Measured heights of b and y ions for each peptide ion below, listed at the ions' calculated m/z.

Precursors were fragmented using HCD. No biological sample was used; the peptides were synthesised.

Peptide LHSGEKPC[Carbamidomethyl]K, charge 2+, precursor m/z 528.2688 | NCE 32
147.113 130 y1
251.150 989 b2
307.143 70 y2
338.182 120 b3
403.197 30 y7^2+
404.196 529 y3
455.216 50 b8^2+
471.727 749 y8^2+
524.246 40 b5
532.291 100 y4
652.341 30 b6
661.334 20 y5
718.355 180 y6
805.387 999 y7
942.446 30 y8

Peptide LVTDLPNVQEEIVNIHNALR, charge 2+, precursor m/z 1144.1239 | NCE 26
175.119 136 y1
213.160 136 b2
359.240 91 y3
429.234 363 b4
473.283 182 y4
542.318 272 b5
610.342 409 y5
723.426 91 y6
753.414 45 b7
837.469 318 y7
852.483 136 b8
873.468 999 y15^2+
930.010 363 y16^2+
936.537 272 y8
987.524 91 y17^2+
1038.048 182 y18^2+
1049.621 136 y9
1178.664 136 y10
1238.626 45 b11
1307.707 227 y11
1435.765 363 y12
1534.834 91 y13
1648.877 45 y14
1745.929 726 y15

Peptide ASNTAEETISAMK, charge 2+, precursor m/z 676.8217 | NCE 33
147.113 290 y1
159.076 220 b2
273.119 130 b3
278.153 280 y2
349.190 260 y3
374.167 250 b4
436.222 749 y4
445.204 60 b5
549.307 230 y5
574.247 30 b6
650.354 410 y6
779.397 509 y7
804.337 10 b8
908.439 999 y8
979.477 849 y9
1080.524 320 y10
1194.567 80 y11
1281.599 10 y12

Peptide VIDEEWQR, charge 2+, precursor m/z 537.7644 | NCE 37
175.119 280 y1
213.160 100 b2
303.178 50 y2
328.187 30 b3
489.257 190 y3
618.299 180 y4
747.342 330 y5
862.369 999 y6
975.453 150 y7

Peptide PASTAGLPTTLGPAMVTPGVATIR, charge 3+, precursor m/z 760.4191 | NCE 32
169.097 150 b2
175.119 60 y1
256.129 80 b3
357.219 230 y7^2+
389.251 20 y3
407.743 50 y8^2+
428.214 50 b5
460.288 70 y4
485.235 70 b6
559.356 30 y5
598.320 230 b7
606.842 40 y12^2+
616.378 130 y6
635.353 20 y13^2+
713.430 999 y7
814.478 579 y8
913.547 350 y9
1044.587 170 y10
1115.624 70 y11
1212.677 80 y12
1269.698 70 y13
1382.782 20 y14

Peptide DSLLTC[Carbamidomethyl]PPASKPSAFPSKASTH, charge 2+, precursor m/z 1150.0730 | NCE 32
156.077 250 y1
203.066 50 b2
257.124 100 y2
316.150 370 b3
344.156 140 y3
415.194 160 y4
429.234 290 b4
530.282 180 b5
543.289 60 y5
630.321 40 y6
690.313 70 b6
727.373 380 y7
756.894 80 y15^2+
805.420 999 y16^2+
874.442 120 y8
885.436 160 y17^2+
935.959 100 y18^2+
945.479 40 y9
955.455 10 b9
978.498 20 b19^2+
992.501 110 y19^2+
1022.014 10 b20^2+
1032.511 30 y10
1042.487 20 b10
1049.043 30 y20^2+
1072.538 20 b21^2+
1092.560 30 y21^2+
1129.564 430 y11
1257.659 70 y12
1344.691 50 y13
1415.728 20 y14
1512.781 60 y15
1609.833 60 y16

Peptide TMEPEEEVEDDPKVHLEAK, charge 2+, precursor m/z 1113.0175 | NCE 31
147.113 30 y1
218.150 100 y2
233.095 280 b2
347.193 100 y3
362.138 140 b3
460.277 140 y4
588.233 60 b5
597.336 320 y5
690.362 20 y12^2+
696.404 120 y6
717.276 90 b6
819.404 70 y14^2+
846.319 90 b7
921.552 999 y8
932.452 679 y16^2+
945.387 60 b8
996.973 100 y17^2+
1004.446 30 b17^2+
1036.579 200 y9
1039.965 30 b18^2+
1074.430 30 b9
1151.605 150 y10
1280.648 250 y11
1304.484 50 b11
1379.717 160 y12
1508.759 70 y13
1628.700 30 b14
1637.802 60 y14
1863.897 80 y16

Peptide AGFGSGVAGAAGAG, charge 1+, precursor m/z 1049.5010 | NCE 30
275.135 234 y4
333.156 160 b4
346.172 111 y5
403.194 345 y6
474.231 999 y7
477.209 234 b6
576.278 579 b7
647.315 604 b8
704.336 296 b9
774.374 197 y11
775.373 666 b10
846.410 481 b11
903.432 247 b12

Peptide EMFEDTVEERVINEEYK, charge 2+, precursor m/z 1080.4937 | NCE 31
147.113 343 y1
261.090 468 b2
310.176 999 y2
408.159 156 b3
439.219 219 y3
537.201 62 b4
568.261 187 y4
652.228 94 b5
682.304 375 y5
683.303 125 b11^2+
754.883 343 y12^2+
795.388 125 y6
812.397 125 y13^2+
861.388 62 b14^2+
876.918 62 y14^2+
894.457 62 y7
950.452 281 y15^2+
1015.972 125 y16^2+
1050.558 125 y8
1179.600 156 y9
1266.531 62 b10
1308.643 219 y10
1365.599 94 b11
1407.711 94 y11
1478.683 187 b12
1508.759 94 y12
1592.726 62 b13
1623.786 62 y13
1850.811 94 b15